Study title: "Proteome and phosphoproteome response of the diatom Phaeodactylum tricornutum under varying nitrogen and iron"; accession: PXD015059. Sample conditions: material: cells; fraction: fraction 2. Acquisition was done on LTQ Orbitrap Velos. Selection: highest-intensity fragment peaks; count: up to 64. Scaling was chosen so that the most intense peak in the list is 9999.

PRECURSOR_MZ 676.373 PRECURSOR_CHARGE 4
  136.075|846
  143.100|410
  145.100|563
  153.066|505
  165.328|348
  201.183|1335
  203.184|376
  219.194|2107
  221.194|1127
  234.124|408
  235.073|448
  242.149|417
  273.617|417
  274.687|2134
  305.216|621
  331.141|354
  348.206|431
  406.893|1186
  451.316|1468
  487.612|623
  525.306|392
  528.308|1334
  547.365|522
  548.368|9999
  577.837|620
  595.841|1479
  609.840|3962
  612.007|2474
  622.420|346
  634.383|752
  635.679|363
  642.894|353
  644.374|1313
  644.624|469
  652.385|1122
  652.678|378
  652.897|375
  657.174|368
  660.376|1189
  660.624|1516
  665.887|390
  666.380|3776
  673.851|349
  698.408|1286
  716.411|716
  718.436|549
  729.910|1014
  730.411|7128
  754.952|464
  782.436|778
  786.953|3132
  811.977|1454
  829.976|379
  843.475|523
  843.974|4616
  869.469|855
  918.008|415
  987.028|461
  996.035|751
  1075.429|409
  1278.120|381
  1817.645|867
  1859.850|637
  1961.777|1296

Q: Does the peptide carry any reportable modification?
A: Yes, list an iTRAQ 8-plex tag on the N-terminus, oxidation on M1, an iTRAQ 8-plex tag on K2, oxidation on M13 and an iTRAQ 8-plex tag on K15.

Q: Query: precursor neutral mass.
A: By the relation M = (m/z − 1.00728) × 4, M is 2701.463 Da.

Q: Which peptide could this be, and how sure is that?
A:
1. (itraq8)-M(ox)K(itraq8)GNYIQLNFSSM(ox)PK(itraq8)	firm

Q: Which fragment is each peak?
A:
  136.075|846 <Y immonium>
  143.100|410 <?>
  145.100|563 <?>
  153.066|505 <?>
  165.328|348 <?>
  201.183|1335 <?>
  203.184|376 <?>
  219.194|2107 <?>
  221.194|1127 <?>
  234.124|408 <?>
  235.073|448 <int(SM(ox))>
  242.149|417 <int(IQ)>
  273.617|417 <?>
  274.687|2134 <y2++>
  305.216|621 <intact tag>
  331.141|354 <?>
  348.206|431 <y3++>
  406.893|1186 <?>
  451.316|1468 <y1>
  487.612|623 <?>
  525.306|392 <?>
  528.308|1334 <b4++>
  547.365|522 <?>
  548.368|9999 <y2>
  577.837|620 <?>
  595.841|1479 <?>
  609.840|3962 <b5++>
  612.007|2474 <?>
  622.420|346 <?>
  634.383|752 <?>
  635.679|363 <?>
  642.894|353 <?>
  644.374|1313 <?>
  644.624|469 <?>
  652.385|1122 <?>
  652.678|378 <?>
  652.897|375 <?>
  657.174|368 <?>
  660.376|1189 <parent-CH4SO++++>
  660.624|1516 <parent-CH4SO++++ M+1>
  665.887|390 <?>
  666.380|3776 <b6++>
  673.851|349 <?>
  698.408|1286 <?>
  716.411|716 <?>
  718.436|549 <y4-CH4SO>
  729.910|1014 <?>
  730.411|7128 <b7++>
  754.952|464 <?>
  782.436|778 <y4>
  786.953|3132 <b8++>
  811.977|1454 <?>
  829.976|379 <?>
  843.475|523 <?>
  843.974|4616 <b9++>
  869.469|855 <y5>
  918.008|415 <?>
  987.028|461 <?>
  996.035|751 <b12-NH3++>
  1075.429|409 <?>
  1278.120|381 <?>
  1817.645|867 <?>
  1859.850|637 <?>
  1961.777|1296 <?>

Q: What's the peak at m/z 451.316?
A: m/z 451.316: y1, the last residue (K), charge 1+.